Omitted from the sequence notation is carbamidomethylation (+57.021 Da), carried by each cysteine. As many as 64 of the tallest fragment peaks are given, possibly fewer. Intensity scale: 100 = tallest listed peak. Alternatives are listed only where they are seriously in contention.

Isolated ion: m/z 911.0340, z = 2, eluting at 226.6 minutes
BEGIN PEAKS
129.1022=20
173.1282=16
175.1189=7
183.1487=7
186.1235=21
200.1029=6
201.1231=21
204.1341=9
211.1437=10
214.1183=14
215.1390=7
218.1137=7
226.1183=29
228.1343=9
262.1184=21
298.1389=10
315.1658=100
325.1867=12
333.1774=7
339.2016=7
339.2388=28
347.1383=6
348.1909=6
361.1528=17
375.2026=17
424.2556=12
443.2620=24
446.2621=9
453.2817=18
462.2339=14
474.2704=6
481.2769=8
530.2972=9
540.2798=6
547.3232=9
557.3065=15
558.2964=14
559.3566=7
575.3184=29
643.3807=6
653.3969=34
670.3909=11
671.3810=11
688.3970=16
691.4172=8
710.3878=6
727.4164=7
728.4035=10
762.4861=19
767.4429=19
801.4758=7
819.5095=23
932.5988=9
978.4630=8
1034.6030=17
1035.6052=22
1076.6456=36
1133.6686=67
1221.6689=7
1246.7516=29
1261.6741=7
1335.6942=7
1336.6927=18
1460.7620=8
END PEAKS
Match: TVFNLLGPLVNPLKPQA, probability 0.99
Chemical formula: C86H141N21O22
Calculated mass: 1820.0560 Da
Intensity explained: 71%
Bonds covered: 11 of 16
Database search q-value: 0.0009
Specificity: one end was not made by the enzyme
Order not shown by the fragments: T1-V2, P8-V10, P12-L13, Q16-A17
Peak annotations:
315.1658	y3
1133.6686	y11
1076.6456	y10
653.3969	y6
1246.7516	y12
575.3184	b5
226.1183	internal PQ
339.2388	internal PLK
443.2620	y4
186.1235	internal VN-CO
262.1184	internal FN
201.1231	b2
767.4429	y7
453.2817	internal NPLK
375.2026	internal FNL
173.1282	a2
688.3970	b6
557.3065	b5-H2O
558.2964	b5-NH3
462.2339	b4
214.1183	internal VN
325.1867	internal NPL
424.2556	internal PLVN
670.3909	b6-H2O
671.3810	b6-NH3
298.1389	y3-NH3
728.4035	b7-NH3
211.1437	internal PL
228.1343	internal NL
547.3232	a5
218.1137	y2
727.4164	b7-H2O
183.1487	internal PL-CO
474.2704	internal VFNL
348.1909	b3
200.1029	y2-H2O

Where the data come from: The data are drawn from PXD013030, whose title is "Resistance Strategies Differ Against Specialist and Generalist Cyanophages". The sample: organism: Synechococcus; treatment: cyanophage infection. Proteolytic enzyme: trypsin. Precursors were fragmented using HCD; instrument: Q Exactive.